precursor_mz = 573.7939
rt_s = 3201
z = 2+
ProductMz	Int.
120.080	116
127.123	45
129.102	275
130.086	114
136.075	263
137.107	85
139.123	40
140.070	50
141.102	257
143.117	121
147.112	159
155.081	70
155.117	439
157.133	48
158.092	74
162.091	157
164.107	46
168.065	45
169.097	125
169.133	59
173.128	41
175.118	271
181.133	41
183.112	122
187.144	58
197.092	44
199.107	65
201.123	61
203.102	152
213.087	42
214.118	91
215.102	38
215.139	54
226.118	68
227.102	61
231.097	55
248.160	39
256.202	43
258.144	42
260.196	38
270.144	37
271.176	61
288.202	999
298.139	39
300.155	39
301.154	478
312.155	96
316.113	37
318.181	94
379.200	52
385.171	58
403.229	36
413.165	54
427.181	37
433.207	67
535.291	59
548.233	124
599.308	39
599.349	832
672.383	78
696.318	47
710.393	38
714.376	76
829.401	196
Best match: (+26.02)-YKDDPVDLR
Probability correct: 0.85
Not ruled out: other (0.15)
Mass error: +1.4 ppm | Matched intensity: 51% | Source protein: Thyroid hormone receptor-associated protein 3 (THRAP3, Q9Y2W1) | Residues: 710-718 | Organism: Homo sapiens | Neutral mass: 1145.573 Da | Residues the ladder does not order: Y1-K2, P5-V6
Peak identities: 288.202: y(2), 599.349: y(5), 301.154: b(2)-NH3, 175.118: y(1), 136.075: Y immonium, 829.401: y(7), 162.091: a(1), 548.233: b(4), 312.155: DPV internal, 318.181: b(2), 714.376: y(6), 158.092: y(1)-NH3, 433.207: b(3), 271.176: y(2)-NH3, 213.087: DP internal, 215.102: VD internal, 427.181: DDPV internal, 403.229: y(3)

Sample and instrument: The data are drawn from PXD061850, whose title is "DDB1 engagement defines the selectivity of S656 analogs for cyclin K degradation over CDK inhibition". Origin (species): Homo sapiens. The study characterises S656, a molecular glue degrader that drives CRL4-dependent degradation of cyclin K, found in a phenotypic screen of primary acute myeloid leukemia specimens. Whole-proteome mass spectrometry compared OCI-AML5 cells treated for 5 hours with 8 µM S656 or DMSO vehicle in biological triplicate. Conditions of this sample: strain: OCI-AML5; material: cells. Proteolysis: trypsin. Fragment spectra were generated by HCD and measured on Q Exactive HF.